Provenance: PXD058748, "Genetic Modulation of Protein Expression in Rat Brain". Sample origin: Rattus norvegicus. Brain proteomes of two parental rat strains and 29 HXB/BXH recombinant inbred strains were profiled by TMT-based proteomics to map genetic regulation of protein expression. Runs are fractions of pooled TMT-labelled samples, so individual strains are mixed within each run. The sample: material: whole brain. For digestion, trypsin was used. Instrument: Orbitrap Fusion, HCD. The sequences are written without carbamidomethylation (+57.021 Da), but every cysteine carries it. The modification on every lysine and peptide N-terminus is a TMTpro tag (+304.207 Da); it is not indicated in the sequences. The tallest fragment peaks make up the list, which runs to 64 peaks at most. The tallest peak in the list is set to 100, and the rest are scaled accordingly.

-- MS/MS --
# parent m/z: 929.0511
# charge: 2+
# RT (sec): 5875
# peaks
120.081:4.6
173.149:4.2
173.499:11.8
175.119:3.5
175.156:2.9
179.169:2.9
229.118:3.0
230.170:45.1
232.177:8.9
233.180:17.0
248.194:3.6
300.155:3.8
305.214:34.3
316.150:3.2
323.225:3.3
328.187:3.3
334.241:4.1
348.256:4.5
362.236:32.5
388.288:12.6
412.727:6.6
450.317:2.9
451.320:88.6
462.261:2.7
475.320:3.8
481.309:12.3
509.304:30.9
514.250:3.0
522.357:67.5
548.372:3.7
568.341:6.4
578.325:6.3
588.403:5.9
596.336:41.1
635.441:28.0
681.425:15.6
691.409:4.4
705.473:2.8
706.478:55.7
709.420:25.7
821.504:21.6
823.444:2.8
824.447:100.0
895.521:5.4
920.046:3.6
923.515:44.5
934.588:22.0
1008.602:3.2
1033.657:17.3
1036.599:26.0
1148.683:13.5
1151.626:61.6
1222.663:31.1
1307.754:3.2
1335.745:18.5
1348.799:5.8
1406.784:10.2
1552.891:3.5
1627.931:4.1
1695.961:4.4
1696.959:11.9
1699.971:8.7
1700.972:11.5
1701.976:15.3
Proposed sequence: GFSIDVLDALAK
P(correct): 99%
Competing matches: none found
Modifications: only the fixed ones
Chemical formula: C73[13C]14H143N15[15N]4O24
Monoisotopic mass: 1856.0904 Da
Mass error: -1.5 ppm
Backbone bonds with an ion: 11 of 11
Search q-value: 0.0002
Protein match: Glutamate receptor ionotropic, delta-1 (Grid1, Q62640)
Location: 465-476
Organism: Rattus norvegicus
Peak labels: [(824.447, "b5"), (451.320, "y1"), (522.357, "y2"), (1151.626, "b8"), (706.478, "y4"), (923.515, "b6"), (596.336, "b3"), (305.214, "intact tag"), (362.236, "b1"), (1222.663, "b9"), (509.304, "b2"), (635.441, "y3"), (1036.599, "b7"), (709.420, "b4"), (934.588, "y6"), (821.504, "y5"), (1335.745, "b10"), (1033.657, "y7"), (681.425, "a4"), (1148.683, "y8"), (481.309, "a2"), (1406.784, "b11"), (568.341, "a3"), (578.325, "b3-H2O"), (1348.799, "y10"), (895.521, "a6"), (120.081, "F immonium"), (691.409, "b4-H2O"), (334.241, "a1"), (300.155, "internal-LDA"), (920.046, "precursor-H2O^2"), (328.187, "internal-IDV"), (1008.602, "a7"), (316.150, "internal-SID"), (1307.754, "a10"), (229.118, "internal-ID")]